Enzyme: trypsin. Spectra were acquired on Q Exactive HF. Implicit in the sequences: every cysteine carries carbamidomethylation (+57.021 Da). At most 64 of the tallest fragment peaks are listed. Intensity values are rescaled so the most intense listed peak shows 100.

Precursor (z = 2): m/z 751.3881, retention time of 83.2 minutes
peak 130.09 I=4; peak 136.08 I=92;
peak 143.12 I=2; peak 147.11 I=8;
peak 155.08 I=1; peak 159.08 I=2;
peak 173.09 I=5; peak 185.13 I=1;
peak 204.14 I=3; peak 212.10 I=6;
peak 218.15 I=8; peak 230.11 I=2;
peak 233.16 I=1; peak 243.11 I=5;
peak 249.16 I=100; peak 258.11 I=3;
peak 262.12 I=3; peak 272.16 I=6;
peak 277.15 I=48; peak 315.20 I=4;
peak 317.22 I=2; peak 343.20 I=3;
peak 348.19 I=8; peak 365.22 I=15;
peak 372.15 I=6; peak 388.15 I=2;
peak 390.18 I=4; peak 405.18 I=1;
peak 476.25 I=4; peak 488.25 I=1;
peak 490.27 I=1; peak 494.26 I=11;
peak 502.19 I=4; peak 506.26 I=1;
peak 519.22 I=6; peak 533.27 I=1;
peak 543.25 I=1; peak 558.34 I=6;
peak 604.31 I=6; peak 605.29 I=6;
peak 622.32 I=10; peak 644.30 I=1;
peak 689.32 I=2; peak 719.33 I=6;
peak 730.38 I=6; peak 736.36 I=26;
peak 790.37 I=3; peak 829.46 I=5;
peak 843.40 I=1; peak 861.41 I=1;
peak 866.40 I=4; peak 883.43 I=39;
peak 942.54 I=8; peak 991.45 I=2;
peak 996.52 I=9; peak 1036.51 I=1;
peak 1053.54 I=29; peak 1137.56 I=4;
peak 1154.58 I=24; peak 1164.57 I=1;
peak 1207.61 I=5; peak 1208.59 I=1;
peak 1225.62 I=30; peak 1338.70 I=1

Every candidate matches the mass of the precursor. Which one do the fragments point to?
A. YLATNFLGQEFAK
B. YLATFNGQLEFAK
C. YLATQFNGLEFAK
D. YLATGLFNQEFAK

D

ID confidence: 99%
Explained peaks: 147.11 y1 +K; 218.15 y2 +A; 365.22 y3 +F; 494.26 y4 +E; 622.32 y5 +Q; 736.36 y6 +N; 883.43 y7 +F; 996.52 y8 +L; 1053.54 y9 +G; 1154.58 y10 +T; 1225.62 y11 +A; 1338.70 y12 +L; 277.15 b2 +YL; 348.19 b3 +A; 506.26 b5 +TG; 1137.56 b10; 130.09 y1-17; 476.25 y4-18; 604.31 y5-18; 605.29 y5-17; 719.33 y6-17; 866.40 y7-17; 1036.51 y9-17; 1207.61 y11-18; 1208.59 y11-17; 488.25 b5-18; 249.16 a2; 155.08 internal AT-18; 159.08 internal TG; 173.09 internal AT; 185.13 internal LA; 212.10 internal ATG-18; 230.11 internal ATG; 243.11 internal NQ; 258.11 internal QE; 262.12 internal FN; 272.16 internal TGL; 343.20 internal LATG; 372.15 internal NQE; 390.18 internal FNQ; 405.18 internal QEF; 519.22 internal FNQE; 136.08 imm Y